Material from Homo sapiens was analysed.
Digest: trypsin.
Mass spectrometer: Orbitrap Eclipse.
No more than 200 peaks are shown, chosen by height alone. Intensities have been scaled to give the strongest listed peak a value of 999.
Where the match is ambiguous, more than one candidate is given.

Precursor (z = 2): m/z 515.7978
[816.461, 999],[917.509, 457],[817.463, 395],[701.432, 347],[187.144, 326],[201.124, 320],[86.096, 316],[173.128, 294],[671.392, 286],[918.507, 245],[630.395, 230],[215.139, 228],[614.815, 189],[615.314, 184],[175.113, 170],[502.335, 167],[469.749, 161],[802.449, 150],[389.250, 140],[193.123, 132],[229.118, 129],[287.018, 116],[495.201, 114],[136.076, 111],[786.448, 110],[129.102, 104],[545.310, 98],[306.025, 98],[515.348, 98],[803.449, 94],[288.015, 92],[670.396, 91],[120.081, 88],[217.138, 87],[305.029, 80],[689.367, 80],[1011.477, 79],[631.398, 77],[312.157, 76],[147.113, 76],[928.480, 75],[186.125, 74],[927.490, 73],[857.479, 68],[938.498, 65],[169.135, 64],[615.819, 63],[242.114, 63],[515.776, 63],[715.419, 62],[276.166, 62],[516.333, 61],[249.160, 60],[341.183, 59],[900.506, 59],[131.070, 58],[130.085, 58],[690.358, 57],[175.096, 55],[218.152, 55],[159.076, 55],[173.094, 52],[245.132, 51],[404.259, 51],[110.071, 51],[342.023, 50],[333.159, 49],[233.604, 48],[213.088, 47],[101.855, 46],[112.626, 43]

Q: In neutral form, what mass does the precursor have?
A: Subtract 1.00728 from the m/z and multiply the result by 2: 1029.581 Da.

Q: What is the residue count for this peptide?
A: A total of 9 residues.

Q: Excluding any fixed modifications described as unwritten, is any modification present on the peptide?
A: The answer is no.

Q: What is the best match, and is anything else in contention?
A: LTDAQILTR, 99%

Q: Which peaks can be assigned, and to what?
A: y7 at 816.461, y8 at 917.509, y7 M+1 at 817.463, y6 at 701.432, a2 at 187.144, Imm-L/I at 86.096, y8 M+1 at 918.507, y5 at 630.395, b2 at 215.139, y4 at 502.335, y3 at 389.250, y5 M+1 at 631.398, b3-H2O at 312.157, y2 at 276.166

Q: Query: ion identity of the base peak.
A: The peak at m/z 816.461 is y7: the last 7 residues (DAQILTR), charge 1+.